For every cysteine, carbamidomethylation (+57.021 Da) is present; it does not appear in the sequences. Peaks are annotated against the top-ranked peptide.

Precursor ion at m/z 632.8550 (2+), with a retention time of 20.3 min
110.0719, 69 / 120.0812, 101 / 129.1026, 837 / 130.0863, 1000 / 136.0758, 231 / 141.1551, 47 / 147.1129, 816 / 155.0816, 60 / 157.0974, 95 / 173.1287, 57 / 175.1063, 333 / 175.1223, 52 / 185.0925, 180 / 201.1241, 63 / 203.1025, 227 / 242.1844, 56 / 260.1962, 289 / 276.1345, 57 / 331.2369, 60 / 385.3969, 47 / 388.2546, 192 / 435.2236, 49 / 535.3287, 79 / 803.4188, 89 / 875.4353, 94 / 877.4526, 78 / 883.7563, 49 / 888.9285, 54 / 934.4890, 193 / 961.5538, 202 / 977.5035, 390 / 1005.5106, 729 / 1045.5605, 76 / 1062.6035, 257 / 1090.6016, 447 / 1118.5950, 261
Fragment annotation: 147.1129: y1 +K, 260.1962: y2 +L, 331.2369: y3 +A, 388.2546: y4 +G, 535.3287: y5 +F, 961.5538: y9, 1062.6035: y10 +T, 203.1025: b2 +TT, 877.4526: b8, 1005.5106: b10 +GA, 1118.5950: b11 +L, 129.1026: y1-H2O, 130.0863: y1-NH3, 242.1844: y2-H2O, 185.0925: b2-H2O, 175.1063: a2, 1090.6016: a11, 276.1345: internal-FGA, 120.0812: immonium F
Hits:
#1 TTTGNRVFGALK, probability 99%
Modified residues: none | Calculated mass: 1263.6935 Da | Precursor mass error: +1.5 ppm | Backbone bonds with an ion: 7 of 11 | Precursor neutral mass: 1263.695 Da | Order not shown by the fragments: G4-V7

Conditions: Experimental condition: organism: Cyperus esculentus var. sativus. The digest was prepared with trypsin. Setup: Q Exactive HF, HCD.